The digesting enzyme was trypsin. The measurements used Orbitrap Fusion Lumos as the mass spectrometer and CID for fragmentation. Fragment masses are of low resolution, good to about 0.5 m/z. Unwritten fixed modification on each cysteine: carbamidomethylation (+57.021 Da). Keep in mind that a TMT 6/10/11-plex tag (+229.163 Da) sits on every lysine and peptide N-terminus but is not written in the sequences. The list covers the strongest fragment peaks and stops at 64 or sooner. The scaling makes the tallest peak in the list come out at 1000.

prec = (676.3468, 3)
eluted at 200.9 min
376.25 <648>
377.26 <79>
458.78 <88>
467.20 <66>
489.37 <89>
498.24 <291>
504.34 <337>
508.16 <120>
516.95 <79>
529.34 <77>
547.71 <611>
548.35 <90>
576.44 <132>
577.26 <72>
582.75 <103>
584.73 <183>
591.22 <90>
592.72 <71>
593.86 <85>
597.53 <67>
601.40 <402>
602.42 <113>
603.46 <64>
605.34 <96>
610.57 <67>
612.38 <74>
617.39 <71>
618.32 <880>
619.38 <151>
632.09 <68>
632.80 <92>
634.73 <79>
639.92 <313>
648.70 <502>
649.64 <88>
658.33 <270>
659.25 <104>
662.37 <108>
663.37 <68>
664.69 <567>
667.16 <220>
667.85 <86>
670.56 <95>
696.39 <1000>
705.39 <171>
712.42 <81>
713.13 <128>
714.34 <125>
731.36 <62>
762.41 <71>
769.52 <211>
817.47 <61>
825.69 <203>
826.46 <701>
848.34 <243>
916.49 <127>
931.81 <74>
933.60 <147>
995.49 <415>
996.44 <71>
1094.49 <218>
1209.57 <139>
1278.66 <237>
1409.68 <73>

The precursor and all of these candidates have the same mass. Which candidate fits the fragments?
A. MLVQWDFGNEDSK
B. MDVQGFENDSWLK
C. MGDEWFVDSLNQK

Which one? C, MGDEWFVDSLNQK. Totals of matched b and y ions: 2 for A, 5 for B and 13 for C.

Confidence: 99%
Interpreted peaks: 696.39 -> b(10)-H2O++, 618.32 -> y(3), 826.46 -> b(12)++, 376.25 -> y(1), 547.71 -> b(7)++, 648.70 -> b(9)++, 995.49 -> b(6), 504.34 -> y(2), 639.92 -> b(9)-H2O++, 498.24 -> b(6)++, 848.34 -> b(5), 1094.49 -> b(7), 705.39 -> b(10)++, 619.38 -> y(3) M+1, 933.60 -> y(6), 1209.57 -> b(8), 916.49 -> y(6)-NH3, 662.37 -> b(4), 605.34 -> b(8)++, 670.56 -> prec-H2O+++, 489.37 -> b(6)-H2O++, 377.26 -> y(1) M+1, 516.95 -> y(7)++, 1409.68 -> b(10), 762.41 -> b(11)++, 996.44 -> b(6) M+1, 467.20 -> y(6)++, 731.36 -> y(4), 817.47 -> b(12)-H2O++